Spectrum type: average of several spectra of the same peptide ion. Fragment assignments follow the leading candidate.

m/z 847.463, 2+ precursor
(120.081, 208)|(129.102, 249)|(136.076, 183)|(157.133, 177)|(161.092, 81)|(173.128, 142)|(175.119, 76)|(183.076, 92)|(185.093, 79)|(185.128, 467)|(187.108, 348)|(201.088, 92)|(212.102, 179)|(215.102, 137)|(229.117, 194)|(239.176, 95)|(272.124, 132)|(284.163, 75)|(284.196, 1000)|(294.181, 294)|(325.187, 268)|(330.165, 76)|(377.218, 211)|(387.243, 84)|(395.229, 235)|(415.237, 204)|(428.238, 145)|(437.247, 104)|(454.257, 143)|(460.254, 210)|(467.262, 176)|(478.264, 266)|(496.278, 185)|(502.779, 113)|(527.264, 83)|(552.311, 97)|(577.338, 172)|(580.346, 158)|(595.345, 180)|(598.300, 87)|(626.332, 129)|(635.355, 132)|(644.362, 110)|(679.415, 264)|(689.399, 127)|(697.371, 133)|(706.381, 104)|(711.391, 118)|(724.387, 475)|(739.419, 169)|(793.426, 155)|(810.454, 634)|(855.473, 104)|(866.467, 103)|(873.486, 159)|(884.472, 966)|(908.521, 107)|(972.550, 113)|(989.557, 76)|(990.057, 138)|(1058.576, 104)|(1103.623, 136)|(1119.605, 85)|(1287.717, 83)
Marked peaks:
- 161.09: y2
- 884.47: y9
- 185.13: b2
- 284.20: b3
- 415.24: b4
- 626.33: b6
- 739.42: b7
- 810.45: b8
- 1103.62: b11
- 272.12: y3-18
- 866.47: y9-18
- 793.43: b8-17
- 1287.72: b13-18
- 157.13: a2
- 387.24: a4
- 294.18: internal-PPV
- 325.19: internal-PNL
- 330.17: internal-TVE
- 395.23: internal-PPVT
- 496.28: internal-PPVTT
- 595.35: internal-PPVTTV
Suggested sequence: AIVMPNLAPPVTTVEAA
Confidence: very strong, 99%
Bond coverage: 8 of 16
Protein: Dihydroorotase (pyrC, P05020)
Protein positions: 40-56
Taxon: Escherichia coli

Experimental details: The specimen is from Escherichia coli. Spectra were acquired by HCD fragmentation.